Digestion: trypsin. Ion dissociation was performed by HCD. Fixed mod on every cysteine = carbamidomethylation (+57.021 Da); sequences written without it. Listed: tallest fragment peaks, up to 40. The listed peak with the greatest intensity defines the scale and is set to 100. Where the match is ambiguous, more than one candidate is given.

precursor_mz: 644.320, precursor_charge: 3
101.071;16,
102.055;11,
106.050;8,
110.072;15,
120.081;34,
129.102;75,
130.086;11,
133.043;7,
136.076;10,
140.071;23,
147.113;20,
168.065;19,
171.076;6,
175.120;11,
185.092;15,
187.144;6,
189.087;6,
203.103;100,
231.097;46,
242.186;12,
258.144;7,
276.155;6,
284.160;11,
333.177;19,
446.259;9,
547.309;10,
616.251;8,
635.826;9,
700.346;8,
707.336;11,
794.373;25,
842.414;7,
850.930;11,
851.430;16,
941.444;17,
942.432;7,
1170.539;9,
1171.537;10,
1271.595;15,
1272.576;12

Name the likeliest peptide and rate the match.
TESTLKTTQFSCTLGEK (confident)

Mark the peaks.
101.071: immonium Q; 102.055: immonium E; 120.081: immonium F; 129.102: y1-H2O; 130.086: y1-NH3; 133.043: immonium C(cam); 147.113: y1; 171.076: int ST-H2O; 189.087: int ST; 203.103: a2; 231.097: b2; 242.186: int LK; 258.144: y2-H2O; 276.155: y2; 333.177: y3; 446.259: y4; 547.309: y5; 700.346: y12 2+; 707.336: y6; 794.373: y7; 842.414: y15-NH3 2+; 850.930: y15 2+; 851.430: y15 2+ isotope; 941.444: y8; 1170.539: y10; 1171.537: y10 isotope; 1271.595: y11

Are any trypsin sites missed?
1 missed: after K6.

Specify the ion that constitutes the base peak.
m/z 203.103 is a2: the first 2 residues (TE), charge 1+, minus CO.

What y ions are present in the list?
y1, y2, y3, y4, y5, y6, y7, y8, y10, y11, y12 and y15.